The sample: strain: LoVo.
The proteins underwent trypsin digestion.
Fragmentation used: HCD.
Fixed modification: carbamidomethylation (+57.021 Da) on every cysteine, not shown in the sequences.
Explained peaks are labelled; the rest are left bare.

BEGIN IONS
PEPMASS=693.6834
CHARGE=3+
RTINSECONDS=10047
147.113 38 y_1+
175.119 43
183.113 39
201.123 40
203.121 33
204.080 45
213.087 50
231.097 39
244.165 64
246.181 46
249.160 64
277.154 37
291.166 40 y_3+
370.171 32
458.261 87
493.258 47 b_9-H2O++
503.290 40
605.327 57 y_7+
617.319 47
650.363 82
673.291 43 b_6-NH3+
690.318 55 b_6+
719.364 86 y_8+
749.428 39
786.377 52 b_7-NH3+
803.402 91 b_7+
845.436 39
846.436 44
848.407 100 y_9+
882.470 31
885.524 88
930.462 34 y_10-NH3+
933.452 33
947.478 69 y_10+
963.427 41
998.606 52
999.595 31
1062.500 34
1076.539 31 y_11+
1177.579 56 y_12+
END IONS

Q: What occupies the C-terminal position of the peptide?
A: Lysine (K).

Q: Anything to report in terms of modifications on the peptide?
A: Yes, it is modified: carbamylation on the N-terminus.

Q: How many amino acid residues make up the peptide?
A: The peptide is 20 residues long.

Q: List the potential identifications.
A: (carb)-QKGADFLVTEVENGGSLGSK 99%

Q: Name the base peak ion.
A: m/z 848.407 is labelled y_9+, which refers to the last 9 residues (ENGGSLGSK), charge 1+.

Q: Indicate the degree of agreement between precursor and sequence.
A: The computed m/z is 693.6833; the error is therefore +0.2 ppm.

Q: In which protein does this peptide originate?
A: Pyruvate kinase PKM (PKM, P14618), residues 187 to 206.

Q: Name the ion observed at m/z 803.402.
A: The signal at m/z 803.402 corresponds to b_7+, namely the first 7 residues (QKGADFL), charge 1+.